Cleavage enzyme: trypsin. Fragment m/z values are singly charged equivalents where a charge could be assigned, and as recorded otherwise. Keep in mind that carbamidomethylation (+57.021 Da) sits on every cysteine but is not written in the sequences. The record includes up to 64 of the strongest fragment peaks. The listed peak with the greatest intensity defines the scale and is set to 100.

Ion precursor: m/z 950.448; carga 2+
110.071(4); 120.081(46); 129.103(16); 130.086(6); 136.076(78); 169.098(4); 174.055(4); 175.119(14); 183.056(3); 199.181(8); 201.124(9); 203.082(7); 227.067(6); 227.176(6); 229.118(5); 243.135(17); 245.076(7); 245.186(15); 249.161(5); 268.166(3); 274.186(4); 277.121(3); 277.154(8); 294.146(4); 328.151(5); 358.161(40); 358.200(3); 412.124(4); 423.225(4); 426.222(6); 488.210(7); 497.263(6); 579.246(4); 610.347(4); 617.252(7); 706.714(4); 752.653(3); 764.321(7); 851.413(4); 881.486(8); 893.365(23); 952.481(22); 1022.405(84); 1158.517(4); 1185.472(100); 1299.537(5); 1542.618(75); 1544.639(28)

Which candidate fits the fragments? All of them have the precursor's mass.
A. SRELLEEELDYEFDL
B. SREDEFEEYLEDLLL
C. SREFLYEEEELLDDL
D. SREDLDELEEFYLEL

SREDEFEEYLEDLLL, listed as B.

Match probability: 0.99
Interpreted peaks: y2 = 245.19 | b4 = 488.21 | b5 = 617.25 | b6 = 764.32 | b7 = 893.37 | b8 = 1022.41 | b9 = 1185.47 | b12 = 1542.62 | y2-H2O = 227.18 | internal DL-CO = 201.12 | internal ED-H2O = 227.07 | internal DL = 229.12 | internal LE = 243.14 | internal ED = 245.08 | internal YL-CO = 249.16 | internal EF = 277.12 | internal YL = 277.15 | internal LED = 358.16 | immonium F = 120.08 | immonium Y = 136.08